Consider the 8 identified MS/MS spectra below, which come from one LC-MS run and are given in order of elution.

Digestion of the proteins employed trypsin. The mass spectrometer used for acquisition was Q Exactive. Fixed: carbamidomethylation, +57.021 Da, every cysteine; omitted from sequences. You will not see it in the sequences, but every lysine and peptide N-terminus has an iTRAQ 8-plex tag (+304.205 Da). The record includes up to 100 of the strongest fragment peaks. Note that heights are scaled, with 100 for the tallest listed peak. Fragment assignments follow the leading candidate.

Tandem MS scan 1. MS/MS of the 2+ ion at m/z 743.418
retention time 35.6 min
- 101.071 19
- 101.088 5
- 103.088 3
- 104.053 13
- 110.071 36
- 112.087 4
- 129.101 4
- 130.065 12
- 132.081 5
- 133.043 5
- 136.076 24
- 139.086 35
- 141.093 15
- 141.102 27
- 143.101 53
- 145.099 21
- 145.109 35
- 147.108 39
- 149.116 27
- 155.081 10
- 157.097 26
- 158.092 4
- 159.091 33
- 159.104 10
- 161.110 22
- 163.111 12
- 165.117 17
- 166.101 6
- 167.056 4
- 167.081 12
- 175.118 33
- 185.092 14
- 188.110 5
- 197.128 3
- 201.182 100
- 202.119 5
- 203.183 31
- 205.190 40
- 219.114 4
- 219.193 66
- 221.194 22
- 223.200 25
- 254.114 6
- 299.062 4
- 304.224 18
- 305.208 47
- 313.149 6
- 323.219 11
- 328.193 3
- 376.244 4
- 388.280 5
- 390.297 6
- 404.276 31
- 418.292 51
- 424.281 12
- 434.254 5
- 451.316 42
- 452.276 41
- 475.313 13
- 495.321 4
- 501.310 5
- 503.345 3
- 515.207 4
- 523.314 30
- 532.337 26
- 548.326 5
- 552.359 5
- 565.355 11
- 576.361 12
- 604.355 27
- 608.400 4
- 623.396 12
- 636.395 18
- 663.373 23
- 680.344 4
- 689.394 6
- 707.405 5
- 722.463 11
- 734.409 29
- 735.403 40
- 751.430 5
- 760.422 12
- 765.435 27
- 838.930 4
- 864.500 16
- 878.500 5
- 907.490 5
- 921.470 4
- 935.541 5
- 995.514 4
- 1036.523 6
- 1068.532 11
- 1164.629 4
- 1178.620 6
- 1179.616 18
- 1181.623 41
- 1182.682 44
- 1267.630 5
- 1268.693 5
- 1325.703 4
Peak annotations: y1 +K 451.32, y2 +N 565.36, y3 +W 751.43, y6 +GEM 1068.53, b1 +L 418.29, b2 +G 475.31, b3 +E 604.36, b5 +MW 921.47, y2-NH3 548.33, a1 390.30, a3 576.36, p-H2O²⁺ 734.41, immonium M 104.05, immonium W 159.09, intact tag 305.21
Best match: LGEMWNK
Estimated probability: 98%
Bonds covered: 6 of 6
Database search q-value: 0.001

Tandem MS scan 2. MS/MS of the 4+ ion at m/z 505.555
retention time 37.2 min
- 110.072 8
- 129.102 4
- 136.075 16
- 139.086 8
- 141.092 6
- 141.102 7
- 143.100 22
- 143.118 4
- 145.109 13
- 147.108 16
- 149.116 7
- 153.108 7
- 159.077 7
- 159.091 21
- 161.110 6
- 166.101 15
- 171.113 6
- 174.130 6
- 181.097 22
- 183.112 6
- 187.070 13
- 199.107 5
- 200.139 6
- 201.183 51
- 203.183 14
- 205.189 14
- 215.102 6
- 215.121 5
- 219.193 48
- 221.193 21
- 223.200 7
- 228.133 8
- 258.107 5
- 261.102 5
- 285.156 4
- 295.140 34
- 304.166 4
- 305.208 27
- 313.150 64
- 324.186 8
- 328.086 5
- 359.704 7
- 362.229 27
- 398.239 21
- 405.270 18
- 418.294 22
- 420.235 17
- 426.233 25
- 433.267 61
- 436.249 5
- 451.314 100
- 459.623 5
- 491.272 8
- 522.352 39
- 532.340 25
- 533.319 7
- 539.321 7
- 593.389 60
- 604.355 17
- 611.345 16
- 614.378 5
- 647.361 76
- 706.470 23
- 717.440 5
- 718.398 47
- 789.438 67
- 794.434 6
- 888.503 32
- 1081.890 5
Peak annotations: y1 +K 451.31, y2 +A 522.35, y3 +A 593.39, y4 +I 706.47, b1 +G 362.23, b2 +A 433.27, b3 +V 532.34, b4 +D 647.36, b5 +A 718.40, b6 +A 789.44, b7 +V 888.50, a2 405.27, internal-AV-CO 143.12, internal-DA-CO 159.08, internal-AV 171.11, internal-PT-H2O 181.10, internal-DA 187.07, internal-PT 199.11, internal-NI-CO 200.14, internal-VD 215.10, internal-NI 228.13, internal-DAA 258.11, internal-PTN-H2O 295.14, internal-PTN 313.15, internal-PTNI 426.23, intact tag 305.21
Best match: GAVDAAVPTNIIAAK
Estimated probability: 99%
Bonds covered: 11 of 14
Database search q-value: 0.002

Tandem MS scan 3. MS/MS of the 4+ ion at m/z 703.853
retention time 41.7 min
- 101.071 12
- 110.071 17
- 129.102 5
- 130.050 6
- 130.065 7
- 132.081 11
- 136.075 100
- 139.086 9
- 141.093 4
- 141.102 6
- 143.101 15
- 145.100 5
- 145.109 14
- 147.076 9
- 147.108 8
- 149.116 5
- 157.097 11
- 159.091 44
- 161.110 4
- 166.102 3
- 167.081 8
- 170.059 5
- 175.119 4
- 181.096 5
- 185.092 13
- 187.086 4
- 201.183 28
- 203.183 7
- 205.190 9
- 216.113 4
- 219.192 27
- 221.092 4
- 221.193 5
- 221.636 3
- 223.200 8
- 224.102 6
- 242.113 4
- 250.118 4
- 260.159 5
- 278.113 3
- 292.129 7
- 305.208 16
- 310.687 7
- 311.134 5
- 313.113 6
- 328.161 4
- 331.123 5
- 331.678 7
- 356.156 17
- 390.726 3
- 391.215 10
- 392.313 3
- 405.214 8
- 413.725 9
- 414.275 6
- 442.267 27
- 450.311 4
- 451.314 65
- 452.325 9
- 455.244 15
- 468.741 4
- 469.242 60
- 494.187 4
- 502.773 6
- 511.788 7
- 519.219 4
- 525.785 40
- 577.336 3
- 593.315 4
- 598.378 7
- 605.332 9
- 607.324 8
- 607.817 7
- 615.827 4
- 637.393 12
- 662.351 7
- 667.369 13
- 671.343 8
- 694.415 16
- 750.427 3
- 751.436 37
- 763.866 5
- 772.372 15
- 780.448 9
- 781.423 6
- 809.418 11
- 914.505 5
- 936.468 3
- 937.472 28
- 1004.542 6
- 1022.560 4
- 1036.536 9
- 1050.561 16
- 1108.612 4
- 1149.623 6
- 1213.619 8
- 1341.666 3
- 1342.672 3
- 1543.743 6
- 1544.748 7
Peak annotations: y1 +K 451.31, y2 +W 637.39, y3 +G 694.42, y4 +G 751.44, y5 +Y 914.51, b1 +H 442.27, b1²⁺ 221.64, b2 +Y 605.33, b3 +G 662.35, b3²⁺ 331.68, b4 +F 809.42, b4²⁺ 405.21, b5 +Q 937.47, b5²⁺ 469.24, b6 +L 1050.56, b6²⁺ 525.79, b7 +Y 1213.62, b8 +Q 1341.67, b8²⁺ 671.34, b10 +SD 1543.74, b10²⁺ 772.37, y2-NH3²⁺ 310.69, b10-NH3²⁺ 763.87, a1 414.28, a2 577.34, a4 781.42, a6 1022.56, internal-PS-CO 157.10, internal-PS-H2O 167.08, internal-PS 185.09, internal-YG 221.09, internal-PSG-H2O 224.10, internal-PSG 242.11, internal-NY-CO 250.12, internal-NY 278.11, internal-YQ 292.13, internal-QSD-H2O 313.11, internal-QSD 331.12, internal-PSGN 356.16, internal-YQSD 494.19, internal-PSGNY 519.22, immonium Q 101.07, immonium H 110.07, immonium Y 136.08, immonium W 159.09, intact tag 305.21, b8+i 1342.67, b10+i 1544.75
Best match: HYGFQLYQSDPSGNYGGWK
Estimated probability: 99%
Bonds covered: 14 of 18
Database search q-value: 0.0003

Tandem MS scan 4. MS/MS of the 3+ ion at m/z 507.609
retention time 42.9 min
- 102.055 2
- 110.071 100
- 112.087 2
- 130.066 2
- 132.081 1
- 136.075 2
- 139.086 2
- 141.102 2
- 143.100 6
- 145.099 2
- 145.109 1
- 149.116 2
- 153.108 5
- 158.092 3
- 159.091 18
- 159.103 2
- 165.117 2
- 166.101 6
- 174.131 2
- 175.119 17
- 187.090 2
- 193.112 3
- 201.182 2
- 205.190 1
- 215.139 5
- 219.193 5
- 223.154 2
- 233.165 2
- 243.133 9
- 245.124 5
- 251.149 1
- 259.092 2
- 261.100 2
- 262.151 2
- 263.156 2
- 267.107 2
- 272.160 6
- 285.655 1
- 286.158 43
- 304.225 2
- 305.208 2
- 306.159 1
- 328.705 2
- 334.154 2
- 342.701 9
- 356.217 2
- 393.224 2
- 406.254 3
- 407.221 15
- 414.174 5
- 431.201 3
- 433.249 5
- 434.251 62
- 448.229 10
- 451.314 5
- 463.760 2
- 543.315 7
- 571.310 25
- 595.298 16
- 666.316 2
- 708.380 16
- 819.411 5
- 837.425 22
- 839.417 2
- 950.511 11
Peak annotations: y1 +R 175.12, y2 +S 262.15, y3 +W 448.23, y4 +F 595.30, y5 +L 708.38, y6 +E 837.43, y7 +L 950.51, b1 +E 434.25, b2 +H 571.31, b2²⁺ 286.16, b3²⁺ +L 342.70, b4²⁺ +E 407.22, b5²⁺ +L 463.76, y1-NH3 158.09, y2-NH3 245.12, y3-NH3 431.20, y6-H2O 819.41, a1 406.25, a2 543.32, internal-LE-CO 215.14, internal-HL-CO 223.15, internal-LE 243.13, internal-HL 251.15, internal-FW-CO 306.16, internal-FW 334.15, internal-LEL 356.22, immonium E 102.06, immonium H 110.07, immonium R-NH3 112.09, immonium W 159.09
Best match: EHLELFWSR
Estimated probability: 99%
Bonds covered: 8 of 8
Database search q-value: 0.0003

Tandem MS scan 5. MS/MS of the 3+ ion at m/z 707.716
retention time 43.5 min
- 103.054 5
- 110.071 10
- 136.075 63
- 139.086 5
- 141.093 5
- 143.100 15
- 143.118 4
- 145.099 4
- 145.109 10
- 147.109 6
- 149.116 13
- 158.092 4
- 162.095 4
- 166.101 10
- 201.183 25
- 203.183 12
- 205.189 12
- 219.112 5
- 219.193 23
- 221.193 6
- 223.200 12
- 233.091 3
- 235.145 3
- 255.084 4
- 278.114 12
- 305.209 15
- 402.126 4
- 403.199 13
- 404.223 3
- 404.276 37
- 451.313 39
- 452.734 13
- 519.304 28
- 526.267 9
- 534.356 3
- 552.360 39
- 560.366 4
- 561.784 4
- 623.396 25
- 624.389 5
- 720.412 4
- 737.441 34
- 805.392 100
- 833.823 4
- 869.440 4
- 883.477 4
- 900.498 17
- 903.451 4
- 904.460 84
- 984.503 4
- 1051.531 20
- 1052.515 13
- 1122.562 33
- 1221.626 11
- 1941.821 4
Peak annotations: y1 +K 451.31, y2 +T 552.36, y3 +A 623.40, y4 +N 737.44, y5 +Y 900.50, b1 +V 404.28, b2 +D 519.30, b5 +GND 805.39, b6 +V 904.46, b7 +F 1051.53, b8 +A 1122.56, b9 +V 1221.63, y2-H2O 534.36, y4-NH3 720.41, y5-NH3 883.48, internal-FA 219.11, immonium Y 136.08, intact tag 305.21
Best match: VDGNDVFAVYNATK
Estimated probability: 99%
Bonds covered: 11 of 13
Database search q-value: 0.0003

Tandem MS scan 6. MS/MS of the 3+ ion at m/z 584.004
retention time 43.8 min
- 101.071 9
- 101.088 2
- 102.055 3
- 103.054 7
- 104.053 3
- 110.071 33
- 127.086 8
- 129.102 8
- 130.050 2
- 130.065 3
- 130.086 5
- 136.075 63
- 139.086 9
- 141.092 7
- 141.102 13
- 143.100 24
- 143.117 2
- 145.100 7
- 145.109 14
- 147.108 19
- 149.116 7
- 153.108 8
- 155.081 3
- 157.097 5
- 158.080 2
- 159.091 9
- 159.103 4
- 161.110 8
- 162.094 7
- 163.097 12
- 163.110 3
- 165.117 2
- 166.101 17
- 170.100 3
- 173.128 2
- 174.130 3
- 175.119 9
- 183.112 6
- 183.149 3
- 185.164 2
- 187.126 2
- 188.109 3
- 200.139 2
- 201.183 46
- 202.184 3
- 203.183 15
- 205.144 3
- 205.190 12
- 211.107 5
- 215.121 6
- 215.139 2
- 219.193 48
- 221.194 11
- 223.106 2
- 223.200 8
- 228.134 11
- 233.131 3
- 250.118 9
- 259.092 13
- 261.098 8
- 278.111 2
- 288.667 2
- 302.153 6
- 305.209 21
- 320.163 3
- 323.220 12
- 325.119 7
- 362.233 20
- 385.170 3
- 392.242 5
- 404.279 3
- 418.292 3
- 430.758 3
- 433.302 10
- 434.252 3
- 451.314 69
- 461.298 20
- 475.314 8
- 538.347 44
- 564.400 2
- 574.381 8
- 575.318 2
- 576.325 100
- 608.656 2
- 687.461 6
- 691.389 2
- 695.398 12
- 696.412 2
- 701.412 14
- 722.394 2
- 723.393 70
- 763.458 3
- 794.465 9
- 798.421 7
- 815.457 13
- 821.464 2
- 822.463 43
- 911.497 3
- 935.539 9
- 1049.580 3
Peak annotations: y1 +K 451.31, y2 +S 538.35, y3 +Y 701.41, y4 +N 815.46, b1 +G 362.23, b2 +V 461.30, b3 +D 576.33, b4 +F 723.39, b5 +V 822.46, b6 +L 935.54, b7 +N 1049.58, y4-NH3 798.42, y5-NH3 911.50, a2 433.30, a4 695.40, a5 794.47, internal-LN-CO 200.14, internal-LN 228.13, internal-NY-CO 250.12, internal-NY 278.11, immonium Y 136.08, intact tag 305.21
Best match: GVDFVLNYSK
Estimated probability: 99%
Bonds covered: 9 of 9
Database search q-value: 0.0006

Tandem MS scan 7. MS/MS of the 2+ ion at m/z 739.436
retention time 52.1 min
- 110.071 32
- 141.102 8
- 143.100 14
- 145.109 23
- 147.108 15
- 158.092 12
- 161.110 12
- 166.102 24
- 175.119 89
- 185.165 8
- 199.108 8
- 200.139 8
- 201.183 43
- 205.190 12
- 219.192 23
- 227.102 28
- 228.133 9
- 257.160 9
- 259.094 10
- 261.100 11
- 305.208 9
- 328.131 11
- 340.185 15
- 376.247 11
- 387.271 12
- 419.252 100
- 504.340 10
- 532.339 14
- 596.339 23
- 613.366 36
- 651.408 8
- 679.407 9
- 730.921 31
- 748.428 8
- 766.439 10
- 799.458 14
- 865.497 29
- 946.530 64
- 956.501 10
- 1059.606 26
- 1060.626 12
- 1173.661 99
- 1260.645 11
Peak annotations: y1 +R 175.12, y3 +IV 387.27, y5 +PE 613.37, y7 +SV 799.46, y8 +F 946.53, y9 +I 1059.61, b1 +N 419.25, b2 +I 532.34, b3 +F 679.41, b4 +S 766.44, b5 +V 865.50, y1-NH3 158.09, y2-NH3 257.16, y5-NH3 596.34, b4-H2O 748.43, a2 504.34, a3 651.41, p-NH3²⁺ 730.92, internal-PE-CO 199.11, internal-PE 227.10, internal-PEI 340.19
Best match: NIFSVPEIVR
Estimated probability: 99%
Bonds covered: 7 of 9
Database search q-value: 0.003

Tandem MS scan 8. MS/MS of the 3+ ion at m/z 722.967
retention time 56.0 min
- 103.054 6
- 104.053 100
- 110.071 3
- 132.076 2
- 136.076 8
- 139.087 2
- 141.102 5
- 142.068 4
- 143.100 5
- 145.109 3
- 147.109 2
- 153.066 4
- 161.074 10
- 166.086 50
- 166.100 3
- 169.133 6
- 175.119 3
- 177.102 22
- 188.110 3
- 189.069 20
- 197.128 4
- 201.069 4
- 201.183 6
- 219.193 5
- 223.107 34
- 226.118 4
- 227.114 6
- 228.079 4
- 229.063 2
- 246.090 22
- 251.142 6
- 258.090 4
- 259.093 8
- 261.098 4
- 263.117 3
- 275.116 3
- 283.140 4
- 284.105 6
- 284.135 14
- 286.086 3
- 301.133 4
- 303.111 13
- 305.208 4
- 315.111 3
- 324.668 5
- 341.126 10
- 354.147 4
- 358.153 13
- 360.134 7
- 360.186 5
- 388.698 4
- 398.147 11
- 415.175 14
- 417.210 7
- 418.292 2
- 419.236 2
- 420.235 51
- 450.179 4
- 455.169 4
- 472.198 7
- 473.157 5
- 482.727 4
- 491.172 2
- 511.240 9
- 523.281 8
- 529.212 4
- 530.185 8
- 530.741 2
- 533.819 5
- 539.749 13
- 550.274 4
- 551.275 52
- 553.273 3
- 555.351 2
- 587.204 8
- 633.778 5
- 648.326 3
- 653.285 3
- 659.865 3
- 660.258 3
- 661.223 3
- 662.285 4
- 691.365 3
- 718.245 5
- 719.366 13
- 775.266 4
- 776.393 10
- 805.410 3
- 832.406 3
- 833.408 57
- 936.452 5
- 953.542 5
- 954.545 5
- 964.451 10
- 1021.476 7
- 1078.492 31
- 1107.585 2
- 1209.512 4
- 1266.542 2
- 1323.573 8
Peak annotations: y1 +F 166.09, y2 +G 223.11, y3 +M 354.15, b1 +D 420.24, b2 +M 551.28, b3 +P 648.33, b4 +A 719.37, b5 +G 776.39, b6 +G 833.41, b7 +M 964.45, b8 +G 1021.48, b9 +G 1078.49, b11 +MG 1266.54, b12 +G 1323.57, a2 523.28, a6 805.41, a7 936.45, internal-GM-CO 161.07, internal-GM 189.07, internal-PAG 226.12, internal-GGM 246.09, internal-PAGG 283.14, internal-GGMG 303.11, immonium M 104.05
Best match: DMPAGGMGGMGGMGGMGGMGF
Estimated probability: 99%
Bonds covered: 14 of 20
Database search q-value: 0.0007